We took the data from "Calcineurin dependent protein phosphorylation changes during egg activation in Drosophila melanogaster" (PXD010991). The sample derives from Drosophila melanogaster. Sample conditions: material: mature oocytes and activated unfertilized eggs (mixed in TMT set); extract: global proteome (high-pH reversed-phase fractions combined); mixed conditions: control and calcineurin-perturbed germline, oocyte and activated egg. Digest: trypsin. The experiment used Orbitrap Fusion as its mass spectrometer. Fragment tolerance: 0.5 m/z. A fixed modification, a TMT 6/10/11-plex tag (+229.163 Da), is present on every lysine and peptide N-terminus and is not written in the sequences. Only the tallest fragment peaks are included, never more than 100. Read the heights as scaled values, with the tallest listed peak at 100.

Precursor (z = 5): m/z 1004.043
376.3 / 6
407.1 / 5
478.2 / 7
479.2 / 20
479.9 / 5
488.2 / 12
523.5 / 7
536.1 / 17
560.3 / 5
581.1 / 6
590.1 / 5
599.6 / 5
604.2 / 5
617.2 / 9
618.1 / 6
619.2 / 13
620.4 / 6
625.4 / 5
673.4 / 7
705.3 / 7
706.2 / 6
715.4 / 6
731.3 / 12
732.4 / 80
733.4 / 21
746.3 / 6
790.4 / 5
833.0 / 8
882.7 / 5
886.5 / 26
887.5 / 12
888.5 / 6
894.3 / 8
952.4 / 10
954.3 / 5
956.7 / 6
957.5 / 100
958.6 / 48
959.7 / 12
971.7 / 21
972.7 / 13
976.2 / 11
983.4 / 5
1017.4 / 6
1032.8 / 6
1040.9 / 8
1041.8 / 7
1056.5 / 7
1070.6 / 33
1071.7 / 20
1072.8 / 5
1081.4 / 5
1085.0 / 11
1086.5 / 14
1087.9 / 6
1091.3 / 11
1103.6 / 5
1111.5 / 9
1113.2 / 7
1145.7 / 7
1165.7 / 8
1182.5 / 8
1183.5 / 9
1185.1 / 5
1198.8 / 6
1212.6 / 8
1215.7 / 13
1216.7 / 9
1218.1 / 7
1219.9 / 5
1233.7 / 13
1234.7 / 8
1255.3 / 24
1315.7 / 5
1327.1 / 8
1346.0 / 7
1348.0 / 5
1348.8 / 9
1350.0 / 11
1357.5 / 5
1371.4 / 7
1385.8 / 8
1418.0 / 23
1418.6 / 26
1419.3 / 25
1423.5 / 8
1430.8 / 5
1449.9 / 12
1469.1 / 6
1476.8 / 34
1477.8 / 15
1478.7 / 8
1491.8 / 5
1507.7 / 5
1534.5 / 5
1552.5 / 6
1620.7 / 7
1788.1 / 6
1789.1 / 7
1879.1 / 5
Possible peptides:
- FQNLPGIAYDQPDVYETPDDPELDTS(+79.97)DYYEEEPENEAIER via the M+1 peak, toss-up, 50%
- FQNLPGIAYDQPDVYETPDDPELDT(+79.97)SDYYEEEPENEAIER via the M+1 peak, long shot, 25%
- FQNLPGIAYDQPDVYET(+79.97)PDDPELDTSDYYEEEPENEAIER via the M+1 peak, long shot, 15%
- none of these, long shot, 10%
Same sequence; the site is what is uncertain.
Protein: Dynactin subunit 2 (DCTN2-p50, Q7K2D2) | Residues: 6-45 | Protein's organism: Drosophila melanogaster
Peaks accounted for for the leading candidate: 617.2 (y5), 731.3 (y6), 957.5 (y8), 479.2 (y8++), 1086.5 (y9), 1507.7 (y12), 1085.0 (y17++), 1418.0 (y23++), 619.2 (b3), 732.4 (b4), 886.5 (b6), 1070.6 (b8), 536.1 (b8++), 1233.7 (b9), 1348.8 (b10), 1476.8 (b11), 715.4 (b4-NH3), 1215.7 (b9-H2O), 488.2 (y4 or b2-NH3), 620.4 (b3 13C), 733.4 (b4 13C), 887.5 (b6 13C), 958.6 (y8 13C), 1071.7 (b8 13C), 1234.7 (b9 13C), 1477.8 (b11 13C)